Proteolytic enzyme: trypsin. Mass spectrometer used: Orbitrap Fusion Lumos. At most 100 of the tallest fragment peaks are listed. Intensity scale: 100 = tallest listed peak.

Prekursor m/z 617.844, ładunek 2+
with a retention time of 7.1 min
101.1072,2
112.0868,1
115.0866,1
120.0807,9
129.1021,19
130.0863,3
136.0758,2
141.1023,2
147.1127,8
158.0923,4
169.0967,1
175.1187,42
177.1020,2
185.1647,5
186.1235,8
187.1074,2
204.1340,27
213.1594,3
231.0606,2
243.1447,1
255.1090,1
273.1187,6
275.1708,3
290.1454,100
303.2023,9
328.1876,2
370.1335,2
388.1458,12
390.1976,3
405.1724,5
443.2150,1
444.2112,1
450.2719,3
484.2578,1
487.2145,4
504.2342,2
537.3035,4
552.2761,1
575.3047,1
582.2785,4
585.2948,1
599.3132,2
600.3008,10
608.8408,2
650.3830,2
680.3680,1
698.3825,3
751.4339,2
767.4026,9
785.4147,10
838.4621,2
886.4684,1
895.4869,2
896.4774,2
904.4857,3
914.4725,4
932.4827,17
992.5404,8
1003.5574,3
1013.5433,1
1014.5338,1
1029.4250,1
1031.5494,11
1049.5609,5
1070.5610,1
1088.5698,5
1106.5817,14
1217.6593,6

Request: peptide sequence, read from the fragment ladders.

The precursor has m/z 617.844 and charge 2+, which gives a neutral mass of 1233.673 Da.

y ions in order from the C-terminus, measured from water plus a proton (19.018):
y1 147.1127: +128.0949 = K
y2 204.1340: +57.0213 = G
y3 303.2023: +99.0683 = V
y4 450.2719: +147.0696 = F
y5 537.3035: +87.0316 = S
y6 650.3830: +113.0795 = L/I
y7 751.4339: +101.0509 = T
y8 838.4621: +87.0282 = S
y9 895.4869: +57.0248 = G
y10 992.5404: +97.0535 = P
y11 1049.5609: +57.0205 = G
y12 1106.5817: +57.0208 = G
From the last y ion to the whole peptide (MH+): 128.10 = K

Series: b; read from: N-terminus; start: a proton (1.007):
b2 186.1235: +185.1162 = possibly G + K (order not shown)
b3 243.1447: +57.0212 = G
b? 585.2948: +342.1501 = an open gap
b? 698.3825: +113.0877 = L/I
b? 785.4147: +87.0322 = S
b? 932.4827: +147.0680 = F
b? 1031.5494: +99.0667 = V
b? 1088.5698: +57.0204 = G
From the end of the b ladder to the whole peptide (MH+, less water): 128.10 = K

The spectrum matches KGGPGSTLSFVGK, whose calculated mass is 1233.672 Da. Caveat: nothing in these steps tells L from I.

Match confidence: 0.99
Peaks accounted for: 101.11 (a(1)), 120.08 (immonium F), 129.10 (y(1)-H2O), 130.09 (y(1)-NH3), 147.11 (y(1)), 169.10 (b(2)-NH3), 186.12 (b(2)), 187.11 (y(2)-NH3), 204.13 (y(2)), 243.14 (b(3)), 303.20 (y(3)), 450.27 (y(4)), 537.30 (y(5)), 585.29 (b(7)), 608.84 (precursor-H2O++), 650.38 (y(6)), 680.37 (b(8)-H2O), 698.38 (b(8)), 751.43 (y(7)), 767.40 (b(9)-H2O), 785.41 (b(9)), 838.46 (y(8)), 895.49 (y(9)), 904.49 (a(10)), 914.47 (b(10)-H2O), 932.48 (b(10)), 992.54 (y(10)), 1003.56 (a(11)), 1013.54 (b(11)-H2O), 1031.55 (b(11)), 1049.56 (y(11)), 1070.56 (b(12)-H2O), 1088.57 (b(12)), 1106.58 (y(12))